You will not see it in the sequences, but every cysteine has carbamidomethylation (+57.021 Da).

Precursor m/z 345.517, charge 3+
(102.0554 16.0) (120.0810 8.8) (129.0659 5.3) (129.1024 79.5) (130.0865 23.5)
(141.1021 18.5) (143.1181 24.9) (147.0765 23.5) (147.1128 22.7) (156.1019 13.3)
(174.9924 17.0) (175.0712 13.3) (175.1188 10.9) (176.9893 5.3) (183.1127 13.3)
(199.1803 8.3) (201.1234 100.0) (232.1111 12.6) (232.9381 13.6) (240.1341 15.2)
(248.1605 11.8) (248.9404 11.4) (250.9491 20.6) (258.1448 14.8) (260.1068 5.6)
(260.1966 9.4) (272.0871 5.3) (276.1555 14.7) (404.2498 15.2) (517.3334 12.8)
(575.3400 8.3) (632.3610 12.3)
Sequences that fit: {"DLSSDIKEK": "90%"}
Mods: none | Molecular formula: C43H75N11O18 | Calculated mass: 1033.5292 Da | Matched intensity: 53% | Observed mass: 1033.529 Da | Order taken from the database: D1-S4
Assigned peaks: imm(E) at 102.0554 | y1-H2O at 129.1024 | y1-NH3 at 130.0865 | y1 at 147.1128 | a2 at 201.1234 | y2-H2O at 258.1448 | y2 at 276.1555 | y3 at 404.2498 | y4 at 517.3334 | y5 at 632.3610

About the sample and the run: Digestion was done with trypsin.